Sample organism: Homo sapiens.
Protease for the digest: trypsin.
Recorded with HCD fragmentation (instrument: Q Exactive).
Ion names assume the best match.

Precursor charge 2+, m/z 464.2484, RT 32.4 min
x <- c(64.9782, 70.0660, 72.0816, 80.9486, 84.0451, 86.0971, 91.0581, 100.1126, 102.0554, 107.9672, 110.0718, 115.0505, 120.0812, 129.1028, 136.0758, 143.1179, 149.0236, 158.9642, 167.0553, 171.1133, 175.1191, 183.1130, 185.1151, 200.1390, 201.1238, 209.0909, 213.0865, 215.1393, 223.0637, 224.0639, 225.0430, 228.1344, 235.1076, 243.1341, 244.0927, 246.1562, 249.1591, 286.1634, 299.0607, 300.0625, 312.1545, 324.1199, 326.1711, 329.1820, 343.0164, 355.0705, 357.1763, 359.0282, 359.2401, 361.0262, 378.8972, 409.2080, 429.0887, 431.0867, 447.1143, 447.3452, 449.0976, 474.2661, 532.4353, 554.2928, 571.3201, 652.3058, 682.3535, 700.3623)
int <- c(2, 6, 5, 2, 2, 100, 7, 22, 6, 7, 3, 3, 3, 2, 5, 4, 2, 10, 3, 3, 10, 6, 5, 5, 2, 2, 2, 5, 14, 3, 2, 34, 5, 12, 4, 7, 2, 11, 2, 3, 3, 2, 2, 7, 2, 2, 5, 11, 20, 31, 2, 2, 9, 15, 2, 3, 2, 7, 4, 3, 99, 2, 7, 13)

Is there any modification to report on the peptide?
No modifications to list.

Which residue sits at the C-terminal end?
R (arginine).

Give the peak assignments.
70.07 → immonium P
84.05 → immonium E-H2O
86.10 → immonium L/I
102.06 → immonium E
115.05 → b2
143.12 → internal GL-CO
171.11 → internal GL
175.12 → y1
200.14 → a3
213.09 → internal PD
215.14 → internal LE-CO
228.13 → b3
243.13 → internal LE
246.16 → y2
286.16 → y5^2
326.17 → internal PDL
329.18 → a4
357.18 → b4
359.24 → y3
474.27 → y4
554.29 → y5-NH3
571.32 → y5
700.36 → y6

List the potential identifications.
GGLEPDLAR (0.99)

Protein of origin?
E3 ubiquitin-protein ligase RNF31 (RNF31, Q96EP0), residues 343 to 351.

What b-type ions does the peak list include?
b2, b3 and b4.